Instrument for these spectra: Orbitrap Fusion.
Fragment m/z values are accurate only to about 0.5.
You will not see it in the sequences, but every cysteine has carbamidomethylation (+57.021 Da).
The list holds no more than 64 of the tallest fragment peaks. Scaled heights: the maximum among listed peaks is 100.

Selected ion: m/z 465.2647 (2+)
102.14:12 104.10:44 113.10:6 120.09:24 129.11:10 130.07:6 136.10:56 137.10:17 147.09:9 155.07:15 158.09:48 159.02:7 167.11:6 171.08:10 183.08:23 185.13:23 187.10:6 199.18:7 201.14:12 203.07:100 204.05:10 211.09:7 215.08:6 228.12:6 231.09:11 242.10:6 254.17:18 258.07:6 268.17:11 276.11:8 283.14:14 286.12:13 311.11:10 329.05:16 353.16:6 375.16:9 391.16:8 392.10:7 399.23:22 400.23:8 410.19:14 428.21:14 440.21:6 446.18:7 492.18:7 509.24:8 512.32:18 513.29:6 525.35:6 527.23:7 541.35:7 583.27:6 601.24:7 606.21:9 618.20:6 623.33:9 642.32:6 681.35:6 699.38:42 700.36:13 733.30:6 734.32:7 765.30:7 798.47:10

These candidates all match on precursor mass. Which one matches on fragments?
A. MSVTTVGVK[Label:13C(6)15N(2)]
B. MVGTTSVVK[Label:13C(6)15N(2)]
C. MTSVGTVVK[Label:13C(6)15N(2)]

Answer: B, MVGTTSVVK[Label:13C(6)15N(2)].

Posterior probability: 99%
Marked peaks: 203.07 -> a(2), 699.38 -> y(7), 254.17 -> y(2), 155.07 -> y(1), 700.36 -> y(7) iso1, 231.09 -> b(2), 798.47 -> y(8), 541.35 -> y(5), 681.35 -> y(7)-H2O, 440.21 -> y(4), 353.16 -> y(3), 642.32 -> y(6)